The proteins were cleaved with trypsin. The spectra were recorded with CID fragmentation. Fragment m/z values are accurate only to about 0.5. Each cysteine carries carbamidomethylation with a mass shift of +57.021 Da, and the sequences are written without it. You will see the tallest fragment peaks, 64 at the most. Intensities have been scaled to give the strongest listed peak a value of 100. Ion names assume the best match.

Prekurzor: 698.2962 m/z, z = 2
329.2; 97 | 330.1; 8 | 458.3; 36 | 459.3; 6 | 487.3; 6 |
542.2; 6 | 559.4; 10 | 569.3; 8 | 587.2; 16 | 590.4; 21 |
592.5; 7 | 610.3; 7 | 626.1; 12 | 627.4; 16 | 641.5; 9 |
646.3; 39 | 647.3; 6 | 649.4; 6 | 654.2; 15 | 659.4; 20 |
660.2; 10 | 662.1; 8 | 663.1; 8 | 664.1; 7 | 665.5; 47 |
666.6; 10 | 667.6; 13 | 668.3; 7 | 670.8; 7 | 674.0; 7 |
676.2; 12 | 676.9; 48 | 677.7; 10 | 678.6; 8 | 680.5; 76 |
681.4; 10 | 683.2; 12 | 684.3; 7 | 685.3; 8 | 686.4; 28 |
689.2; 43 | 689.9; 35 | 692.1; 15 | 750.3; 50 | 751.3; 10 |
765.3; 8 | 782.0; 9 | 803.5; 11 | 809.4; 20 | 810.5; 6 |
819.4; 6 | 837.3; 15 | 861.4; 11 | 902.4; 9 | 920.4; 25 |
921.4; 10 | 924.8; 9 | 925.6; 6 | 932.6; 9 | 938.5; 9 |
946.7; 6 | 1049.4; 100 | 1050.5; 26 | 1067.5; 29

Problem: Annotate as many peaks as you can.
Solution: 329.2 y3 +PGR | 458.3 y4 +E | 559.4 y5 +T | 646.3 y6 +S | 809.4 y7 +Y | 592.5 y10++ +MDQ | 587.2 b5 | 750.3 b6 +Y | 837.3 b7 +S | 938.5 b8 +T | 1067.5 b9 +E | 542.2 y5-NH3 | 569.3 b5-H2O | 819.4 b7-H2O | 920.4 b8-H2O | 1049.4 b9-H2O | 689.2 precursor-H2O++ | 647.3 y6 iso1 | 751.3 b6 iso1 | 810.5 y7 iso1 | 1050.5 b9-H2O iso1

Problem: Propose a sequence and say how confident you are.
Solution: [-17.0265]-QTMDQYSTEPGR
Probability: 99%

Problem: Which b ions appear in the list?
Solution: b5, b6, b7, b8 and b9.

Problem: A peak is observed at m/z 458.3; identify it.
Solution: Peak m/z 458.3 -> y4: the last 4 residues (EPGR), charge 1+.

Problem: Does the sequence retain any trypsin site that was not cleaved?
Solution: Missed cleavages: none.

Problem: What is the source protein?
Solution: Amino acid transporter heavy chain SLC3A1 (SLC3A1, Q07837), residues 366 to 377.